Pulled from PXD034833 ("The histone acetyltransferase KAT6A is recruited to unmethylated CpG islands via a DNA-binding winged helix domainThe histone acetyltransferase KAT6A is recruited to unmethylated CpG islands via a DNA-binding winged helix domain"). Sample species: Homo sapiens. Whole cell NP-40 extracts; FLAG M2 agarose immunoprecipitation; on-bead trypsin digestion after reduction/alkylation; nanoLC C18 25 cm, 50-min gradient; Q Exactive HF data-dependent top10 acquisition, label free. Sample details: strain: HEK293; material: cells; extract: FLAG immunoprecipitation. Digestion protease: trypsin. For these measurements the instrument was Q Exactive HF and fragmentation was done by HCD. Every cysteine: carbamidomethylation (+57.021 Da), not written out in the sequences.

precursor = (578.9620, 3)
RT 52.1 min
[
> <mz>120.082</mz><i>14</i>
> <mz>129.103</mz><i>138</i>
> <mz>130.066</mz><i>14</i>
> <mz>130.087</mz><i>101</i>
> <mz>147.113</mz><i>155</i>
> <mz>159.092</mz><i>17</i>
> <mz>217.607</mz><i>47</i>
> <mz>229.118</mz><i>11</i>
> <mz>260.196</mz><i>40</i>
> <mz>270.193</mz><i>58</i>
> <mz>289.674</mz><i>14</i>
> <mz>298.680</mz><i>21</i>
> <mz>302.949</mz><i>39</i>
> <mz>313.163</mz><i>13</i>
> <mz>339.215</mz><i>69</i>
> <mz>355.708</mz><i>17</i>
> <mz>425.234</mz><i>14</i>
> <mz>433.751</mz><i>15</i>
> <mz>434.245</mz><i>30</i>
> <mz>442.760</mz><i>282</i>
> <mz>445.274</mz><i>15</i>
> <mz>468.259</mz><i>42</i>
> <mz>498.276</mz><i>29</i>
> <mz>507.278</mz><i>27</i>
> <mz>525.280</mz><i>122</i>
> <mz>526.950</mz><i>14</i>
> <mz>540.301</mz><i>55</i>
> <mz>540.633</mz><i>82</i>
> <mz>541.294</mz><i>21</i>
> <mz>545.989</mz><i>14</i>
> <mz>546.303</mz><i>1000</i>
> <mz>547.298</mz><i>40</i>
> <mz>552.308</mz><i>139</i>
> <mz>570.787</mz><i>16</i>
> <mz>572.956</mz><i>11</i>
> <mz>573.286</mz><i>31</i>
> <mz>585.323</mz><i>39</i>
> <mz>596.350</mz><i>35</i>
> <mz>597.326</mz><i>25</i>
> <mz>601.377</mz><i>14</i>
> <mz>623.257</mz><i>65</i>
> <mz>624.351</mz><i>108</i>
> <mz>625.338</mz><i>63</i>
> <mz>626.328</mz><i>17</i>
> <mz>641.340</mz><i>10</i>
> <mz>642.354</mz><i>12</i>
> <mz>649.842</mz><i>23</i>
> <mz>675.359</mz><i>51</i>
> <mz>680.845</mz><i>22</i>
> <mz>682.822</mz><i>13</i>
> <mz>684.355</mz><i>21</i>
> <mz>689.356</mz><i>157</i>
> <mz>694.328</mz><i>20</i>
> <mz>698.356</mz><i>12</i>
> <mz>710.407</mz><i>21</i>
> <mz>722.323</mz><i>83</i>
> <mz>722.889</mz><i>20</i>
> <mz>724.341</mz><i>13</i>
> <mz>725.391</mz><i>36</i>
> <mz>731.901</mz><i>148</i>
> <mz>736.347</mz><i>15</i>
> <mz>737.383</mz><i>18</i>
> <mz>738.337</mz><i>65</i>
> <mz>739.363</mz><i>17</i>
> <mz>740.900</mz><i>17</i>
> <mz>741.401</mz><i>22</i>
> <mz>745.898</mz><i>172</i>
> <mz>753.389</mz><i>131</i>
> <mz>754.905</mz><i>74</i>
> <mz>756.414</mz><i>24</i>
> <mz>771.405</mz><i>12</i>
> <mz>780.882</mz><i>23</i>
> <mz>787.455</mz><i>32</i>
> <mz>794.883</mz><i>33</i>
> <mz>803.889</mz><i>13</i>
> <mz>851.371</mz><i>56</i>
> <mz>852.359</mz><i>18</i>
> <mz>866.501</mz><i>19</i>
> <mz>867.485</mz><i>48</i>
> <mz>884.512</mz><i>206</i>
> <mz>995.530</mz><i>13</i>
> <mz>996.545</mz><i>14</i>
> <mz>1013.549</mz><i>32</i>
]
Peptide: RLS(ph)EGVEPWRGQLK
Confidence in the match: 99%
Could also be: none
PTMs: phosphorylation on S3
Elemental formula: C73H120N23O24P
Precursor error: +1.6 ppm
Matched intensity: 74%
Cleavages seen: 11 of 13
Residues the ladder does not order: R1-L2, G11-Q12
Annotated peaks:
129.103 → y1-H2O
130.087 → y1-NH3
147.113 → y1
159.092 → immonium W
229.118 → int(VE)
260.196 → y2
270.193 → b2
339.215 → b3-H3PO4
434.245 → y7-NH3²⁺
442.760 → y7²⁺
445.274 → y4
468.259 → b4-H3PO4
498.276 → y8-H2O²⁺
507.278 → y8²⁺
525.280 → b5-H3PO4
546.303 → parent-H3PO4³⁺
572.956 → parent-H2O³⁺
573.286 → parent-NH3³⁺
585.323 → y10²⁺
601.377 → y5
623.257 → b5
624.351 → b6-H3PO4
641.340 → y11-NH3²⁺
649.842 → y11²⁺
684.355 → y12-H3PO4²⁺
689.356 → b12-H3PO4²⁺
694.328 → a6
722.323 → b6
724.341 → y12-H2O²⁺
738.337 → b12²⁺
740.900 → y13-H3PO4²⁺
741.401 → y13-H3PO4²⁺ iso1
745.898 → b13-H3PO4²⁺
753.389 → b7-H3PO4
780.882 → y13-H2O²⁺
787.455 → y6
794.883 → b13²⁺
851.371 → b7
867.485 → y7-NH3
884.512 → y7
995.530 → y8-H2O
1013.549 → y8